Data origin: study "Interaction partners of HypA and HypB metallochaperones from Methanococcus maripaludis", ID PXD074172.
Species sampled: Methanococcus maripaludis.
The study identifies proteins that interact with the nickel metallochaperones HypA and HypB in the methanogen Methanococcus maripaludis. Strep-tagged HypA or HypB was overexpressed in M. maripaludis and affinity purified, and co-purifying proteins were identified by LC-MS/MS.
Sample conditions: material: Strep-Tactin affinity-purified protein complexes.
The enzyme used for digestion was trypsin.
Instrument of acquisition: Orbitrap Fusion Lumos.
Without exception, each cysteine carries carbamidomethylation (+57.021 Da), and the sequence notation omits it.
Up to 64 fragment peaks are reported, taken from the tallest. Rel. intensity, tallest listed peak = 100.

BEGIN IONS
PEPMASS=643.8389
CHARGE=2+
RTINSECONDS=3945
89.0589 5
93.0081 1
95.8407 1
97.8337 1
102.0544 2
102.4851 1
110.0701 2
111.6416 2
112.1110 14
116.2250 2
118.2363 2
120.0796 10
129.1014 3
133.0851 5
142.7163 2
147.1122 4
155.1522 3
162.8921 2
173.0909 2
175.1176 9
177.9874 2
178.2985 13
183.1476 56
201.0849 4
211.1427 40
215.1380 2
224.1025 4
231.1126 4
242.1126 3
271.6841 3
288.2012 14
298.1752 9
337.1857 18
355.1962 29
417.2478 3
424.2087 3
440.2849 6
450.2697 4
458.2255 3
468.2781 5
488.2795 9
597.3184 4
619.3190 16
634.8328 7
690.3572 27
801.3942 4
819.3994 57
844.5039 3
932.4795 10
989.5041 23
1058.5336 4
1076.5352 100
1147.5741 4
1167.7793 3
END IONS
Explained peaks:
ion	m/z
y1	175.1176
y2	288.2012
y3	417.2478
y4	488.2795
y5	619.3190
y6	690.3572
y7	819.3994
y8	932.4795
y9	989.5041
y10	1076.5352
y11	1147.5741
b2	211.1427
b3	298.1752
b4	355.1962
b5	468.2781
b6	597.3184
y7-H2O	801.3942
y10-H2O	1058.5336
b4-H2O	337.1857
b5-H2O	450.2697
a1	112.1110
a2	183.1476
a5	440.2849
parent-H2O++	634.8328
EA-CO internal	173.0909
EA internal	201.0849
imm E	102.0544
Best candidate: (+26)-IASGIEAMAELR (confidence 85%)
Modified residues: an acetaldehyde adduct on the N-terminus | Error: -5.3 ppm | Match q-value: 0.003 | Source protein: Uncharacterized protein (HNP93_001433, A0A7J9P6B1) | Measured neutral mass: 1285.663 Da | Order not shown by the fragments: none